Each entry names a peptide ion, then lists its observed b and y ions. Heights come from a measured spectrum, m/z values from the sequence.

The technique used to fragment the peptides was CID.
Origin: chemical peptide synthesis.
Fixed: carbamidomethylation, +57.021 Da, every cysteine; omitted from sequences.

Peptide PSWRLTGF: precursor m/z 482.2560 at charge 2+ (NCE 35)
166.086; 56% (y1)
185.092; 19% (b2)
223.108; 24% (y2)
264.140; 3% (b4^2)
320.682; 6% (b5^2)
324.155; 9% (y3)
371.171; 40% (b3)
390.214; 3% (y6^2)
399.716; 80% (b7^2)
433.730; 3% (y7^2)
437.239; 8% (y4)
527.273; 15% (b4)
593.341; 23% (y5)
640.357; 40% (b5)
741.404; 34% (b6)
779.420; 89% (y6)
798.426; 100% (b7)
866.452; 67% (y7)

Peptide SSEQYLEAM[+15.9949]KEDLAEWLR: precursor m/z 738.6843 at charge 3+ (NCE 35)
288.203; 6% (y2)
304.114; 2% (b3)
394.227; 2% (y6^2)
432.173; 6% (b4)
451.740; 2% (y7^2)
474.282; 40% (y3)
516.261; 3% (y8^2)
580.309; 21% (y9^2)
592.269; 2% (b10^2)
595.236; 15% (b5)
603.325; 66% (y4)
653.827; 16% (y10^2)
656.790; 33% (b11^2)
674.362; 100% (y5)
689.345; 49% (y11^2)
708.320; 18% (b6)
714.303; 57% (b12^2)
753.867; 39% (y12^2)
770.845; 64% (b13^2)
787.446; 25% (y6)
806.364; 49% (b14^2)
810.409; 77% (y13^2)
837.362; 17% (b7)
870.885; 41% (b15^2)
891.940; 78% (y14^2)
902.473; 31% (y7)
908.400; 6% (b8)
955.969; 51% (y15^2)
963.925; 19% (b16^2)
1020.467; 63% (b17^2)
1031.516; 9% (y8)
1055.435; 12% (b9)
1064.007; 3% (y17^2)
1183.530; 1% (b10)
1312.573; 2% (b11)
1427.599; 3% (b12)

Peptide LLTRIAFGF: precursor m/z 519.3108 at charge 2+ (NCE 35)
166.086; 12% (y1)
223.108; 35% (y2)
227.175; 18% (b2)
328.223; 4% (b3)
370.176; 60% (y3)
406.227; 4% (y7^2)
408.261; 4% (b7^2)
436.771; 7% (b8^2)
441.213; 21% (y4)
462.769; 5% (y8^2)
484.324; 9% (b4)
554.297; 4% (y5)
597.408; 16% (b5)
668.445; 100% (b6)
710.398; 5% (y6)
811.446; 86% (y7)
815.514; 74% (b7)
872.535; 30% (b8)
924.530; 4% (y8)